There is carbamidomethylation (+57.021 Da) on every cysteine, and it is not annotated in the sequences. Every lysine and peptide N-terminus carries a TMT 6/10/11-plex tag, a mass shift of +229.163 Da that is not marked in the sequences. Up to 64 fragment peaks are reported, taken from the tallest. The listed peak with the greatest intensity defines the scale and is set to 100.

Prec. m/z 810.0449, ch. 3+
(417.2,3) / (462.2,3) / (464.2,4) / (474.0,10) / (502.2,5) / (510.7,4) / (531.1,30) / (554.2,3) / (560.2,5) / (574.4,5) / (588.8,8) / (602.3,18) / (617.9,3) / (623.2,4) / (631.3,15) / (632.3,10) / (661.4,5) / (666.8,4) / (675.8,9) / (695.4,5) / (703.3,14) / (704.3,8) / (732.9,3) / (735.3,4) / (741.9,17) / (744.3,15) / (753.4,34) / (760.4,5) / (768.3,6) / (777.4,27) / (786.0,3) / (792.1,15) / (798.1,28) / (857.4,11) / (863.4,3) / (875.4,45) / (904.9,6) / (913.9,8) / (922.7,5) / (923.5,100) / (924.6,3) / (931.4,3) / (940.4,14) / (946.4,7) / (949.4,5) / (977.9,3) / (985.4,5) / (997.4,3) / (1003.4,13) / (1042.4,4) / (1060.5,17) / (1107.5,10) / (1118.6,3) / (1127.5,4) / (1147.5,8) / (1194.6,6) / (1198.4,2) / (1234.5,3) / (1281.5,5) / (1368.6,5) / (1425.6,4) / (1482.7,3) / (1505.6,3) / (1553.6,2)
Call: AYSGSDLPSSSSGGAN[Deamidated]GTAGGGGGAR
Confidence: 98%
PTMs: deamidation on N16; Mass error: +1.1 ppm; Taxon: Homo sapiens; Neutral mass: 2427.113 Da; Order not shown by the fragments: A1-Y2, S3-S5, D6-L7, P8-S9, G22-A25
Assigned peaks: [(417.2, "y5"), (464.2, "b2"), (474.0, "y12^2+"), (502.2, "y13^2+"), (531.1, "y7 or y14^2+"), (574.4, "y15^2+"), (602.3, "y8"), (617.9, "y16^2+"), (661.4, "y17^2+"), (695.4, "b5"), (703.3, "y9"), (732.9, "b14-H2O^2+"), (741.9, "b14^2+"), (744.3, "y19-H2O^2+"), (753.4, "y19^2+"), (760.4, "y10"), (768.3, "b15-H2O^2+"), (777.4, "b15^2+"), (857.4, "y11-H2O"), (863.4, "b17^2+"), (875.4, "y11"), (904.9, "b18-H2O^2+"), (913.9, "b18^2+"), (923.5, "b7"), (924.6, "b7 iso1"), (940.4, "b19-H2O^2+"), (946.4, "y12"), (949.4, "b19^2+"), (977.9, "b20^2+"), (985.4, "y13-H2O"), (997.4, "b21-H2O^2+"), (1003.4, "y13"), (1060.5, "y14"), (1107.5, "b9"), (1118.6, "b25-H2O^2+"), (1127.5, "b25^2+"), (1147.5, "y15"), (1194.6, "b10"), (1234.5, "y16"), (1281.5, "b11"), (1368.6, "b12"), (1425.6, "b13"), (1482.7, "b14"), (1505.6, "y19"), (1553.6, "b15")]

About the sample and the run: The analysed material came from Homo sapiens. Digestion of the proteins employed trypsin. Fragment spectra were generated by CID and measured on Orbitrap Fusion Lumos. Fragment m/z values are accurate only to about 0.5.